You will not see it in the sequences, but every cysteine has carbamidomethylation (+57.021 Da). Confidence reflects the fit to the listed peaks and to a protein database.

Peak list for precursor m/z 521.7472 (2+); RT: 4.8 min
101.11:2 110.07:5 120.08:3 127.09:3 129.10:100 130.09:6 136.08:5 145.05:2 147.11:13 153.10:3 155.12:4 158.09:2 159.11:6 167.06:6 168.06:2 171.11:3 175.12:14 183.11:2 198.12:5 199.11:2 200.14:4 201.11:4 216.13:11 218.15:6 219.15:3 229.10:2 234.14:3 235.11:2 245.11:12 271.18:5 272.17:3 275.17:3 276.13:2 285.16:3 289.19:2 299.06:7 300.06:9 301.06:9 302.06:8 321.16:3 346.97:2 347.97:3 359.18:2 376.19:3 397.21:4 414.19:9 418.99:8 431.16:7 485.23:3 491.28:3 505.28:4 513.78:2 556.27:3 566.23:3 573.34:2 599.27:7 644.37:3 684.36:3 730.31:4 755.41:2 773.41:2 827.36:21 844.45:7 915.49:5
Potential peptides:
* SKPMSDYSK - 0.99
Modifications: none | Molecular formula: C44H71N11O16S | Matched intensity: 49% | Protein's organism: Chlamydomonas reinhardtii | Observed mass: 1041.480 Da
Interpreted peaks:
- imm(K), 101.11
- y1-H2O, 129.10
- y1-NH3, 130.09
- imm(Y), 136.08
- y1, 147.11
- b2-H2O, 198.12
- b2-NH3, 199.11
- b2, 216.13
- y2, 234.14
- y3, 397.21
- y7^2, 414.19
- internal PMSD, 431.16
- y5, 599.27
- y6, 730.31
- y7, 827.36

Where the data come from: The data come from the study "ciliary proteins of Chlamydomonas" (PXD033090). Sample source (organism): Chlamydomonas reinhardtii. The sample: strain: 21gr (CC-1690, mt+); genotype: wild type; material: cilia. Protein cleavage by trypsin. These are HCD spectra acquired on Q Exactive HF.